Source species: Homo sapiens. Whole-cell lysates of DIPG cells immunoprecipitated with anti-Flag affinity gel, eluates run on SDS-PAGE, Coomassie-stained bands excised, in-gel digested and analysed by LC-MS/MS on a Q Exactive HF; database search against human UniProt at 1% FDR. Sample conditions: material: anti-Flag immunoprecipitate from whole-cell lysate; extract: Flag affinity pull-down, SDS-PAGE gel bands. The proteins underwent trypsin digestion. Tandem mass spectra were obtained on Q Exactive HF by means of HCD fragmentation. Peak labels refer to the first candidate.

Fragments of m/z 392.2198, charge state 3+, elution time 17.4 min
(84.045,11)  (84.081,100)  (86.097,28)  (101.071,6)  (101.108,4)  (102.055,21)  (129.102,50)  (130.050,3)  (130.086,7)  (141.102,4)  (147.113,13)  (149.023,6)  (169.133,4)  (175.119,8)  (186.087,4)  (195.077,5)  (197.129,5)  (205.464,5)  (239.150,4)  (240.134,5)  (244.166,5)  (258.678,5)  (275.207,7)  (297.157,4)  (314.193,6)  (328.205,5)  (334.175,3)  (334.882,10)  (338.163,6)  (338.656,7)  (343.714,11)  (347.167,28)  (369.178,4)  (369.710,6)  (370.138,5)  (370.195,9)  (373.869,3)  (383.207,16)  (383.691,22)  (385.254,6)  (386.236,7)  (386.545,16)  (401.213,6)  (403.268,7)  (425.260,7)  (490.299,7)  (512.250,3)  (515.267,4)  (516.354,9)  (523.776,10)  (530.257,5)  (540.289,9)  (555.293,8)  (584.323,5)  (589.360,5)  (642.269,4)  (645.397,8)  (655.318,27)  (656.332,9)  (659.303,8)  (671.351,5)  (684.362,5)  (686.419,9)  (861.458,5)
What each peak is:
147.113,y1
275.207,y2
403.268,y3
516.354,y4
258.678,y4^2
645.397,y5
861.458,y7
523.776,y9^2
401.213,b4
530.257,b5
659.303,b6
129.102,y1-H2O
130.086,y1-NH3
385.254,y3-H2O
386.236,y3-NH3
314.193,y5-H2O^2
515.267,y9-NH3^2
297.157,b3-NH3
383.207,b4-H2O
512.250,b5-H2O
642.269,b6-NH3
101.108,a1
386.545,precursor-NH3^3
84.045,imm(E-H2O)
84.081,imm(K-NH3)
86.097,imm(L/I)
101.071,imm(Q)
102.055,imm(E)
Interpretation: KGQSEEIQKK (secure, 99%)
PTMs: none
Calculated mass: 1173.6354 Da
Intensity explained: 58%
Cleavages seen: 8 of 9
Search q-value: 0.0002
Protein match: Large ribosomal subunit protein eL24 (RPL24, P83731)
Species: Homo sapiens
Residues whose order the peaks leave open: G2-Q3